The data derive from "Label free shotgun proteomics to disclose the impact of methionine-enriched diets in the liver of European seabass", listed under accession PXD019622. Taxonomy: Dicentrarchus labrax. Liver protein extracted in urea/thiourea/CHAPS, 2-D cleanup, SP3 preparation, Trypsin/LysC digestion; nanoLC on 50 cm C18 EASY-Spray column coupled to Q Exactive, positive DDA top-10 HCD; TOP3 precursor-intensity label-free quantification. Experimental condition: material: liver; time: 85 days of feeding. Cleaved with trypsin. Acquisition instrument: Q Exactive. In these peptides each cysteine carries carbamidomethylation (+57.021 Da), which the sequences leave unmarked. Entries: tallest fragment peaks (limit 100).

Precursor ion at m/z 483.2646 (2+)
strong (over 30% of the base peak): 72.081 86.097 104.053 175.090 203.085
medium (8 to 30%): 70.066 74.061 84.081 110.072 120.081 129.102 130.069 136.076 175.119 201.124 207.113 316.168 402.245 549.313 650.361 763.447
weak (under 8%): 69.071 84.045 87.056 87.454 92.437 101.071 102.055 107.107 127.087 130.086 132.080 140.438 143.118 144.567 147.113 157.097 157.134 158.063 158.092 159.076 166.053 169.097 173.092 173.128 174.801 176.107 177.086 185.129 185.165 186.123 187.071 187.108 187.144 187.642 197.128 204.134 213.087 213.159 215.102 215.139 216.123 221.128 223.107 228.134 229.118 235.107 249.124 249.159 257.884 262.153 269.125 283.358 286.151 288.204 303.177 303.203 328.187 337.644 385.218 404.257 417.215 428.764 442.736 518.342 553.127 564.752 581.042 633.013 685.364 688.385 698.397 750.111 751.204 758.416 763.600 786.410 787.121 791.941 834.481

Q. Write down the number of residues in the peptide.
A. 8 residues in total.

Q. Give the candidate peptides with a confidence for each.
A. MALTFVQR
Confidence in the match: near certain, 99%

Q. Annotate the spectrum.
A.
y1: 175.119
y2: 303.177
y3: 402.245
y4: 549.313
y5: 650.361
y6: 763.447
y7: 834.481
b2: 203.085
b3: 316.168
b4: 417.215
y1-NH3: 158.092
y2-NH3: 286.151
y3-NH3: 385.218
a2: 175.090
AL-CO internal: 157.134
AL internal: 185.129
LT-CO internal: 187.144
LT-H2O internal: 197.128
LT internal: 215.139
TF-CO internal: 221.128
VQ internal: 228.134
TF internal: 249.124
V immonium: 72.081
T immonium: 74.061
Q-NH3 immonium: 84.045
L/I immonium: 86.097
Q immonium: 101.071
M immonium: 104.053
F immonium: 120.081

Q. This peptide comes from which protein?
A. COP9 signalosome complex subunit 1 (gps1, A0A8C4EWA7), residues 99 to 106.

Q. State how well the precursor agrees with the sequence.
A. m/z calculated: 483.2655. Resulting error: -1.8 ppm.